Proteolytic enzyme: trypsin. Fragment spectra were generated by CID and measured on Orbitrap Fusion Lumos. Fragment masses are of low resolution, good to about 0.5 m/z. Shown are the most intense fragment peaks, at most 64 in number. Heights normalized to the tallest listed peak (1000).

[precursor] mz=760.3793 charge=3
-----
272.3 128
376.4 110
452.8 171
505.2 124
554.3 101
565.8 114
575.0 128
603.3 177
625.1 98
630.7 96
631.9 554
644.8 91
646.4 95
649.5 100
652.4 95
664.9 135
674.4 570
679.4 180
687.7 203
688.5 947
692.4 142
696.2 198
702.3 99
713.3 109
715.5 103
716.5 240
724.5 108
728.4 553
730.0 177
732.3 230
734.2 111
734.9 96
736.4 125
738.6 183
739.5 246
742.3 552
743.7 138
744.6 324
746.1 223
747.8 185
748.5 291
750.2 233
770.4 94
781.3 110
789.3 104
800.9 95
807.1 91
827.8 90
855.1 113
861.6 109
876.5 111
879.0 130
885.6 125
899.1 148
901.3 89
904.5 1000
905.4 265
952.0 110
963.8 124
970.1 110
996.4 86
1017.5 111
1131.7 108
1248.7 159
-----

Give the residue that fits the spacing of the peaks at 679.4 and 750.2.
Here the gap is 70.8, a match for alanine (A) with its residue mass of 71.0.

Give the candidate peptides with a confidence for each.
(tmt)-YVC(mmts)EGPSHGGLPGASSEK(tmt)
P(correct): 0.99
Competing matches: n/a

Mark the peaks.
376.4 [y1]; 452.8 [y12^3+ or y7^2+]; 505.2 [y2]; 575.0 [b8^2+]; 603.3 [b9^2+]; 631.9 [b10^2+]; 679.4 [y4]; 688.5 [b11^2+]; 742.3 [a4]; 750.2 [y5]; 770.4 [b4]; 800.9 [b14^2+]; 904.5 [y7]; 905.4 [y7 iso1]; 1017.5 [y8]; 1131.7 [y10]

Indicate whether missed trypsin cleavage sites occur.
Missed cleavages: none.

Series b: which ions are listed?
b4, b8, b9, b10, b11 and b14.

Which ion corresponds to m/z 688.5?
The ion b11^2+ accounts for m/z 688.5: the first 11 residues (YVCEGPSHGGL), charge 2+.

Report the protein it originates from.
Nuclear factor NF-kappa-B p105 subunit (NFKB1, P19838), residues 59 to 76.